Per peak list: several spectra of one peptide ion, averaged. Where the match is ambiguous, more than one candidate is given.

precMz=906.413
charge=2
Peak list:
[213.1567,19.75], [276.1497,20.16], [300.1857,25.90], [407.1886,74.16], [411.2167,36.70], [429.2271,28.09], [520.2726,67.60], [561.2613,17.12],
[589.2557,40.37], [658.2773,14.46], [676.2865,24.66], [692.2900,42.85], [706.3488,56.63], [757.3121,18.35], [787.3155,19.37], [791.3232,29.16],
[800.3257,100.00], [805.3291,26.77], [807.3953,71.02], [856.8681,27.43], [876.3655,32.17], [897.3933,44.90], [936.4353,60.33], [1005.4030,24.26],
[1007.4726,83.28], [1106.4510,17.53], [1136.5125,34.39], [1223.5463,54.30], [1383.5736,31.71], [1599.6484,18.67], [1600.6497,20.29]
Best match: VISEC(cam)SEAETWLMEK [0.99]
Modifications: carbamidomethylation on C5; Molecular formula: C77H122N18O28S2; Backbone bonds with an ion: 13 of 14; Order taken from the database: E14-K15
Peak labels: 213.1567 (b2), 276.1497 (y2), 300.1857 (b3), 407.1886 (y3), 411.2167 (b4-18), 429.2271 (b4), 520.2726 (y4), 561.2613 (a5), 589.2557 (b5), 658.2773 (b6-18), 676.2865 (b6), 692.2900 (y11^2), 706.3488 (y5), 787.3155 (b7-18), 791.3232 (y13-18^2), 800.3257 (y13^2), 805.3291 (b7), 807.3953 (y6), 856.8681 (y14^2), 876.3655 (b8), 897.3933 (parent-18^2), 936.4353 (y7), 1005.4030 (b9), 1007.4726 (y8), 1106.4510 (b10), 1136.5125 (y9), 1223.5463 (y10), 1383.5736 (y11), 1599.6484 (y13), 1600.6497 (y13 isotope)

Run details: The sample comes from Zea mays. Fragment ions were generated by CID.